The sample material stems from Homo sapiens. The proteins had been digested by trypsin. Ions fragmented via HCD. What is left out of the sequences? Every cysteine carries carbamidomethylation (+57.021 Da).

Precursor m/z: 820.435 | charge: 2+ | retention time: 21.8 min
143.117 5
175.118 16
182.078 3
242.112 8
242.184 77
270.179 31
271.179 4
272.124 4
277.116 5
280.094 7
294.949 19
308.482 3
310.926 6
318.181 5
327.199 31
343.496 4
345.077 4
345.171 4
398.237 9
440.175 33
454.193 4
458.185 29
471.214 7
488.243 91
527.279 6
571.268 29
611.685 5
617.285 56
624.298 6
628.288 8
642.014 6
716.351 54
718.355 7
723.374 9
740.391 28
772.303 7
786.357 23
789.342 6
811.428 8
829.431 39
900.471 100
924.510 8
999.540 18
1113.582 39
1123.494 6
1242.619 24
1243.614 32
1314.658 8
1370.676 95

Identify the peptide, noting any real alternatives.
[Acetyl]-KVGAENVAIVEPSER [95%]

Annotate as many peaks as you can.
175.118 is y1 | 488.243 is y4 | 617.285 is y5 | 716.351 is y6 | 829.431 is y7 | 900.471 is y8 | 999.540 is y9 | 1113.582 is y10 | 1242.619 is y11 | 1370.676 is y13 | 270.179 is b2 | 327.199 is b3 | 398.237 is b4 | 527.279 is b5 | 740.391 is b7 | 811.428 is b8 | 924.510 is b9 | 471.214 is y4-NH3 | 624.298 is b6-NH3 | 143.117 is a1 | 242.184 is a2 | 1243.614 is y11 isotope

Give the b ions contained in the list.
b2, b3, b4, b5, b7, b8 and b9.